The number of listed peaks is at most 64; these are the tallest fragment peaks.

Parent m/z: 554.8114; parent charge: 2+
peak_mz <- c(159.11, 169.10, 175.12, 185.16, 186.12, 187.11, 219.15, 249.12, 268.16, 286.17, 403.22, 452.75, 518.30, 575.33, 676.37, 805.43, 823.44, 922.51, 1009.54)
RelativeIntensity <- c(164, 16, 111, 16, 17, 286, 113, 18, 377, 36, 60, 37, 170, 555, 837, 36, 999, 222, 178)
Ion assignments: 175.12 (y1), 518.30 (y4), 575.33 (y5), 676.37 (y6), 823.44 (y7), 922.51 (y8), 1009.54 (y9), 187.11 (b2), 286.17 (b3), 805.43 (y7-H2O), 403.22 (y7-H2O^2), 452.75 (y8-H2O^2), 169.10 (b2-H2O), 268.16 (b3-H2O), 159.11 (a2), 249.12 (int FT)
Top hit: VSVFTGPVFR, 99%
Mods: none | Formula: C53H81N13O13 | Monoisotopic mass: 1107.6077 Da | Explained intensity: 97% | Observed mass: 1107.608 Da

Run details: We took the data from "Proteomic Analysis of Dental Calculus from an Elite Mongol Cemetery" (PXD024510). Conditions of this sample: organism: Homo sapiens; material: dental calculus (archaeological); extract: SP3 protein extraction, trypsin digest. Protein cleavage by trypsin. The peptides were measured on Q Exactive.